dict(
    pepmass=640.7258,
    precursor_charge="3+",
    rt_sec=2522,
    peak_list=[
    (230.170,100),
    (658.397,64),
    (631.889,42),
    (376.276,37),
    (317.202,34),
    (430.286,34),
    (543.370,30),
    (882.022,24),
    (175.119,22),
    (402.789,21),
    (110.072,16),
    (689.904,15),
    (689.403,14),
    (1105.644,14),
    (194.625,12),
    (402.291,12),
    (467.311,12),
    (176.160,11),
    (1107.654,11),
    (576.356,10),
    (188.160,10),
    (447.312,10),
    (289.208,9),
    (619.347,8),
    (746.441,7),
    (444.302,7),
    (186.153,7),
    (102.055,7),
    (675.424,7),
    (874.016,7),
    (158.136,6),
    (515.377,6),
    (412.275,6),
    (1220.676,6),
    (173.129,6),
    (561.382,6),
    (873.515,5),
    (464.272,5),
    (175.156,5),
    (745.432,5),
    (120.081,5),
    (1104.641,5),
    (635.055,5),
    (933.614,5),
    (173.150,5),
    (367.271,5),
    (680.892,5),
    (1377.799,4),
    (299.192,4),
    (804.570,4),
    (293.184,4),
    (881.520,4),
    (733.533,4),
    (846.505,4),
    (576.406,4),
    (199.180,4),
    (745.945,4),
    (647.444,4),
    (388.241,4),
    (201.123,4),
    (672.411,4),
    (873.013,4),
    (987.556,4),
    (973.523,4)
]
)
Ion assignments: 376.276 is y1 +K[+229.1629], 733.533 is y2 +K[+229.1629], 367.271 is y2^2+, 804.570 is y3 +A, 402.789 is y3^2+, 933.614 is y4 +E, 467.311 is y4^2+, 631.889 is y7^2+ +SLE, 1377.799 is y8 +N[+0.9840], 689.403 is y8^2+, 745.945 is y9^2+ +L, 317.202 is b1 +[+229.1629]-S, 430.286 is b2 +L, 543.370 is b3 +L, 658.397 is b4 +N[+0.9840], 745.432 is b5 +S, 987.556 is b7 +LE, 680.892 is y8-NH3^2+, 412.275 is b2-H2O, 289.208 is a1, 402.291 is a2, 515.377 is a3, 635.055 is prec-NH3^3+, 173.129 is int(SL-CO), 201.123 is int(SL), 102.055 is immonium E, 230.170 is tag ion, 689.904 is y8^2+ 13C
Best hit: [+229.1629]-SLLN[+0.9840]SLEEAK[+229.1629]K[+229.1629] (confidence 0.99)
Monoisotopic mass: 1919.1548 Da
Mass error: +0.4 ppm
Intensity explained: 64%
Bond coverage: 9 of 10
Stretches of unproven order: L6-E7

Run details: This sample is of Mus musculus origin. Sample conditions: strain: C57BL/6 background; material: tibialis anterior muscle; health: mixed: healthy and Duchenne muscular dystrophy models; multiplexed genotypes: wild type, mdx, mdx52 (3 mice each); fraction: IEF fraction 58. Protein cleavage by trypsin. Fragment spectra were generated by HCD and measured on Q Exactive.